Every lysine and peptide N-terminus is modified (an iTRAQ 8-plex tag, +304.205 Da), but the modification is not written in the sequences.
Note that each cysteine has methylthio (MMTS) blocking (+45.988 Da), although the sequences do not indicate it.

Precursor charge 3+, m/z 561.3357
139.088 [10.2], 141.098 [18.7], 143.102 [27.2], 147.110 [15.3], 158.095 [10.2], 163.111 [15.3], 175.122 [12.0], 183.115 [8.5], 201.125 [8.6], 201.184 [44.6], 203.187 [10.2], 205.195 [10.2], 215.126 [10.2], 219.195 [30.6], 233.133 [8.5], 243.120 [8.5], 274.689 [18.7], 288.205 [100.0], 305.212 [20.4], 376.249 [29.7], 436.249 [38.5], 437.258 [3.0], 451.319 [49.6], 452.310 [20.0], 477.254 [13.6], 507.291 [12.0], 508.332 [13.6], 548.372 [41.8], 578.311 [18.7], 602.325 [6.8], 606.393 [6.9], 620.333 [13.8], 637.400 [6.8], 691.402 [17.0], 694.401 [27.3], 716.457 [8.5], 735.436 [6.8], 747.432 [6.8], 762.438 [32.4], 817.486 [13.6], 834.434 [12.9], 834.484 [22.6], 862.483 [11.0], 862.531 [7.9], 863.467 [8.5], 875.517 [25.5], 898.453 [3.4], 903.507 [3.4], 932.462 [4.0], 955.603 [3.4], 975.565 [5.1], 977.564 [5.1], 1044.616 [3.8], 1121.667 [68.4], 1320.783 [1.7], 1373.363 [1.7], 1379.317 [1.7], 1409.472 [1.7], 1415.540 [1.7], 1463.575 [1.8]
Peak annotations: y_1 at 451.319, b_5 at 762.438, y_4 at 694.401, b_6 at 875.517, tag ion at 305.212, b_3 at 578.311, b_4 at 691.402, b_2 at 477.254, y_2 at 508.332, y_10 at 1320.783
Potential peptides:
  GDTIALLGEGK	secure, 99%
Modifications: only the fixed ones | Molecular formula: C60[13C]14H128N18[15N]2O23 | Calculated mass: 1680.9872 Da | Explained intensity: 23% | Bond coverage: 9 of 10 | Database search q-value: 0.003 | Protein match: Metastasis-associated in colon cancer protein 1 (MACC1, Q6ZN28) | Residues: 575-585 | Protein's organism: Homo sapiens | Measured neutral mass: 1680.985 Da

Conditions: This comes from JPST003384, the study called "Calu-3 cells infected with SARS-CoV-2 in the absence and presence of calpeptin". The sample was prepared from Homo sapiens. Sample conditions: strain: Calu-3; material: cells. Protein digestion was performed with trypsin. Which instrument? TripleTOF 5600.